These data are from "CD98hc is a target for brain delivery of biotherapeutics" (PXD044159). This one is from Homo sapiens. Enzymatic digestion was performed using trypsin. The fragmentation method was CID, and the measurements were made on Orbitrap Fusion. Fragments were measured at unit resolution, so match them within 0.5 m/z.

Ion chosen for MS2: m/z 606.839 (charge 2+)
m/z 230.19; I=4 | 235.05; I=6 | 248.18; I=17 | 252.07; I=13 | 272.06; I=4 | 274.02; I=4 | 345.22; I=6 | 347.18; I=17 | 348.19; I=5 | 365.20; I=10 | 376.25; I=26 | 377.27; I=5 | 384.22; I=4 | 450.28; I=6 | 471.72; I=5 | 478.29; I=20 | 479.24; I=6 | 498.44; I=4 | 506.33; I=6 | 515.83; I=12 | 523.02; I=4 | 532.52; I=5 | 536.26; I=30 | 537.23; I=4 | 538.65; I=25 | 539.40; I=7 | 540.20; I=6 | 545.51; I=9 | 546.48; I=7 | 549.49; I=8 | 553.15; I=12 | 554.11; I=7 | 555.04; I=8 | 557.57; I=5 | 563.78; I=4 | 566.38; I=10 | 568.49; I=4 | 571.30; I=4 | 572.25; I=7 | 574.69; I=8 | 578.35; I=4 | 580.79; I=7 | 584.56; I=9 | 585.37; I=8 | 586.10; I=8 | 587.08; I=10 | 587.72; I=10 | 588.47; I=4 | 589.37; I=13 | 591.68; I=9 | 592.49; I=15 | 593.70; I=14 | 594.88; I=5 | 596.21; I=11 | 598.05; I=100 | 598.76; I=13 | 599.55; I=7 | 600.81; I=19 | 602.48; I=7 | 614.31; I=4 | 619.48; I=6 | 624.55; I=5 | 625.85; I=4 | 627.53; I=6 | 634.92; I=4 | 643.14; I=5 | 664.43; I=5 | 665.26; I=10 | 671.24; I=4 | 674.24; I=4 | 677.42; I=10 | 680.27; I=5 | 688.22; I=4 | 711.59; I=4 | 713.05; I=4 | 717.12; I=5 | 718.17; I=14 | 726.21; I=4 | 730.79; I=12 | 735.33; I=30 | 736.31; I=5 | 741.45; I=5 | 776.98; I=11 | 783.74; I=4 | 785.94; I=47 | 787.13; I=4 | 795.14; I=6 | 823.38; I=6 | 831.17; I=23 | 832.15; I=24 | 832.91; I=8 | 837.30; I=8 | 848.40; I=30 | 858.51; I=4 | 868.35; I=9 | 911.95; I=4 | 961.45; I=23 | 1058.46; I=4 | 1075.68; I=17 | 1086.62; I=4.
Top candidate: HNLLQAC[Carbamidomethyl]K[TMT6plex]
Confidence in the match: very strong, 98%
PTMs: carbamidomethylation on C7 and a TMT 6/10/11-plex tag on K8
Chemical formula: C49[13C]4H90N15[15N]O14S
Explained intensity: 37%
Backbone bonds with an ion: 6 of 7
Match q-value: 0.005
Taxon: Homo sapiens
Residues the ladder does not order: Q5-A6
Annotation:
376.25: y1
536.26: y2
735.33: y4
848.40: y5
961.45: y6
1075.68: y7
252.07: b2
365.20: b3
478.29: b4
677.42: b6
837.30: b7
235.05: b2-NH3
347.18: b3-H2O
450.28: a4
589.37: y3-H2O or b5-NH3
598.05: parent-H2O++
377.27: y1 M+1
479.24: b4 M+1
537.23: y2 M+1
736.31: y4 M+1